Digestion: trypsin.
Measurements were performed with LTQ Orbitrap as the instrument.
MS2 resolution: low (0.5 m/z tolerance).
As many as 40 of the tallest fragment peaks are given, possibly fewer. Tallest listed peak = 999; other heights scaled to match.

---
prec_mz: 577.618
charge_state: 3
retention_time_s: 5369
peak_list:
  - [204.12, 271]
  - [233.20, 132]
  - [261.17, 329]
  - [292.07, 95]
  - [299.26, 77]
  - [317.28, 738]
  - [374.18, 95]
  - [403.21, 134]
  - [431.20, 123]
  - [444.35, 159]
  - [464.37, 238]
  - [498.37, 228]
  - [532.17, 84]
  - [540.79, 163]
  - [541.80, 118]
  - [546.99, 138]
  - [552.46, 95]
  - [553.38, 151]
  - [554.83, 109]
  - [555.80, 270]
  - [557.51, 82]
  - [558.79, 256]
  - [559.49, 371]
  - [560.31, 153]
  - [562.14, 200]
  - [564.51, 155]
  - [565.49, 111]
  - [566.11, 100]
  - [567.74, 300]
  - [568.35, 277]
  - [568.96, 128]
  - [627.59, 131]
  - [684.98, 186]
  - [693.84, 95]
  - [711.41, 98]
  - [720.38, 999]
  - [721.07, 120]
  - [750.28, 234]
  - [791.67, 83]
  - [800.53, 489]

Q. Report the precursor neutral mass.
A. M = (m/z − 1.00728) × 3 = 1729.832 Da.

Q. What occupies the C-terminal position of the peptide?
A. Arginine, R.

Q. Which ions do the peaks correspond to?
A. 444.35 = y4+ | 557.51 = y5+ +I | 627.59 = y11++ | 720.38 = y13++ +AD | 800.53 = y14++ +C[+57.0215] | 292.07 = b2+ +MC[+57.0215] | 693.84 = b12++ | 684.98 = y12++ or b12-H2O++

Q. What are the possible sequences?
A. MC[+57.0215]ADIMHSDLIVVAR (99%)

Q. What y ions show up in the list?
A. y4, y5, y11, y13 and y14.

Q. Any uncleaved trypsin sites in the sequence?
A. None were missed.

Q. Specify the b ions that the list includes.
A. b2 and b12.